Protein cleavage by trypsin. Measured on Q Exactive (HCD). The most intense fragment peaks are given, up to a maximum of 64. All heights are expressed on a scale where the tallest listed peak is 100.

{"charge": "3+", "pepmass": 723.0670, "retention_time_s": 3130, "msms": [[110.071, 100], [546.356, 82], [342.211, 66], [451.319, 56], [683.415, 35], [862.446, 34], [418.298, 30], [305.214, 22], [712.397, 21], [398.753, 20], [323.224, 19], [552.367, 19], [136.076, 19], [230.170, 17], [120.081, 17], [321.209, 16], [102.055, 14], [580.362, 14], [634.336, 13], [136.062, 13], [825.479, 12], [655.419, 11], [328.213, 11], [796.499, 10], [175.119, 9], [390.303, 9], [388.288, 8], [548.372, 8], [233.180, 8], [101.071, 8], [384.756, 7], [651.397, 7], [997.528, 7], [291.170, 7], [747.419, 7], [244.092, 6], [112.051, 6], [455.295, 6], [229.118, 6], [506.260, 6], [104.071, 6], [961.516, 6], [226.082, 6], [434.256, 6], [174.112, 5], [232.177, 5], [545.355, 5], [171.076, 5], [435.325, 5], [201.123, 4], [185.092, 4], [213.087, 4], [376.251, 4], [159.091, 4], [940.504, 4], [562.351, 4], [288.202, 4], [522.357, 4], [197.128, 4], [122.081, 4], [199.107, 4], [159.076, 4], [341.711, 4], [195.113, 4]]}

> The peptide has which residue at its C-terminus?
Lysine [K].

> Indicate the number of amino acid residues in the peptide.
13 residues.

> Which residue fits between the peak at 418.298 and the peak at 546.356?
They sit 128.058 apart, and that matches glutamine (Q) (residue mass 128.059).

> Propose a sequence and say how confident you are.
{"[+304.2071]-IQHILC[+57.0215]TGN[+0.9840]LC[+57.0215]TK[+304.2071]": "98%"}

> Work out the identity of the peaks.
110.071 imm. H
546.356 b2
342.211 b3^2
451.319 y1
683.415 b3
418.298 b1
305.214 whole tag
712.397 y3
398.753 b4^2
552.367 y2
825.479 y4
655.419 a3
796.499 b4
390.303 a1
101.071 imm. Q
997.528 y6
455.295 b5^2
229.118 internal N[+0.9840]L
201.123 internal N[+0.9840]L-CO
940.504 y5
159.076 internal TG